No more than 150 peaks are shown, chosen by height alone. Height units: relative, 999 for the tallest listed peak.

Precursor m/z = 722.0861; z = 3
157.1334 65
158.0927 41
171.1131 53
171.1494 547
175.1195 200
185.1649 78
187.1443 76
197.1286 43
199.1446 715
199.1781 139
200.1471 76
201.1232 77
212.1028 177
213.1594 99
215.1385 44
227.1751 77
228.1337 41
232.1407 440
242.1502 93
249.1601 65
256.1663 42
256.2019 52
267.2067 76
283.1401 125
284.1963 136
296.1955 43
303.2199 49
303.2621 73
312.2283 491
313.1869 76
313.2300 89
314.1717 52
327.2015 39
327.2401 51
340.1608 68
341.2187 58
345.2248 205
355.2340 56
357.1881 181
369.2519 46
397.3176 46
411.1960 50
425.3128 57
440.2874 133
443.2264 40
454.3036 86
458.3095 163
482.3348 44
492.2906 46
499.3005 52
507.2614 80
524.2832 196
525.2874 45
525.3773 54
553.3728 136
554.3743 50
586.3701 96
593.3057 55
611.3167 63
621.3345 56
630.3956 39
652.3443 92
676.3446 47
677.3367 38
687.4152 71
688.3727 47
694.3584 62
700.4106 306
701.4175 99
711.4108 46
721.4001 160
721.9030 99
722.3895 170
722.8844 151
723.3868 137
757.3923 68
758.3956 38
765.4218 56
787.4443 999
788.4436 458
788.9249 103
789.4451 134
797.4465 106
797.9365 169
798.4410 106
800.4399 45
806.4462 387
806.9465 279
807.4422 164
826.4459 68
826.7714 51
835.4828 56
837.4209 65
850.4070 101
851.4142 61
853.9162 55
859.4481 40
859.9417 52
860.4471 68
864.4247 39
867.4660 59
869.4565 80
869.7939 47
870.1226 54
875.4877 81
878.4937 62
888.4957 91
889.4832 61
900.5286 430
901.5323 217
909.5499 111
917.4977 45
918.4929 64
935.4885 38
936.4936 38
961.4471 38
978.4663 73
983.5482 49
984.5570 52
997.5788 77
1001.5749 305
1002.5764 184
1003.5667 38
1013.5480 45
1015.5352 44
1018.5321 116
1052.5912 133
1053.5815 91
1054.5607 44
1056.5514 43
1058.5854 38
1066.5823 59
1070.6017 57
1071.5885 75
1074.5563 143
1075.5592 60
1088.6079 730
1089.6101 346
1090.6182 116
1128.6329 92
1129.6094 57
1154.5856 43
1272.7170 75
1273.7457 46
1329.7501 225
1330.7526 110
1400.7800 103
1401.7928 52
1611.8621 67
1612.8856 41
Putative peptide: VVLLGAPNAGK[Propionyl]STLSNQLLGR
Match confidence: highly likely, 90%
Calculated mass: 2163.2376 Da
Mass error: -0.5 ppm
Explained intensity: 65%
Backbone bonds with an ion: 17 of 20
Source protein: GTPase Era, mitochondrial (ERAL1, O75616)
Organism: Homo sapiens
Observed mass: 2163.236 Da
Order not fixed by the main ion series: P7-N8, G10-K11
What each peak is: y1 at 175.1195 | y2 at 232.1407 | y3 at 345.2248 | y4 at 458.3095 | y5 at 586.3701 | y6 at 700.4106 | y7 at 787.4443 | y8 at 900.5286 | y9 at 1001.5749 | y10 at 1088.6079 | y12 at 1329.7501 | y13 at 1400.7800 | y15²⁺ at 806.4462 | b2 at 199.1446 | b3 at 312.2283 | b4 at 425.3128 | b5 at 482.3348 | b6 at 553.3728 | y1-NH3 at 158.0927 | y9-NH3 at 984.5570 | y9-H2O²⁺ at 492.2906 | y10-H2O at 1070.6017 | y10-NH3 at 1071.5885 | y15-H2O²⁺ at 797.4465 | y15-NH3²⁺ at 797.9365 | a2 at 171.1494 | a4 at 397.3176 | a6 at 525.3773 | LG internal at 171.1131 | VL-CO internal at 185.1649 | TL-CO internal at 187.1443 | TL-H2O internal at 197.1286 | LS internal at 201.1232 | PN internal at 212.1028 | VL internal at 213.1594 | TL internal at 215.1385 | LL internal at 227.1751 | GK[Propionyl] internal at 242.1502 | APN internal at 283.1401 | LLG internal at 284.1963 | AGK[Propionyl] internal at 313.1869 | GAPN internal at 340.1608 | QLL internal at 355.2340 | LSNQ internal at 443.2264 | PNAGK[Propionyl] internal at 524.2832 | PNAGK[Propionyl]S internal at 611.3167 | b2 iso1 at 200.1471 | b3 iso1 at 313.2300 | PNAGK[Propionyl] internal iso1 at 525.2874 | b6 iso1 at 554.3743 | y6 iso1 at 701.4175 | y7 iso1 at 788.4436 | y7 iso2 at 789.4451 | y15-NH3²⁺ iso1 at 798.4410 | y15²⁺ iso1 at 806.9465 | y15²⁺ iso2 at 807.4422 | y8 iso1 at 901.5323 | y9 iso1 at 1002.5764 | y10 iso1 at 1089.6101 | y10 iso2 at 1090.6182 | y12 iso1 at 1330.7526 | y13 iso1 at 1401.7928

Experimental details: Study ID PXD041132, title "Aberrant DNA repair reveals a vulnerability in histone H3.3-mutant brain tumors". Species: Homo sapiens. The sample: strain: U2OS; material: cells (histone gel bands from total extract). Proteins were digested with trypsin. Mass spectrometer Q Exactive HF, fragmentation HCD.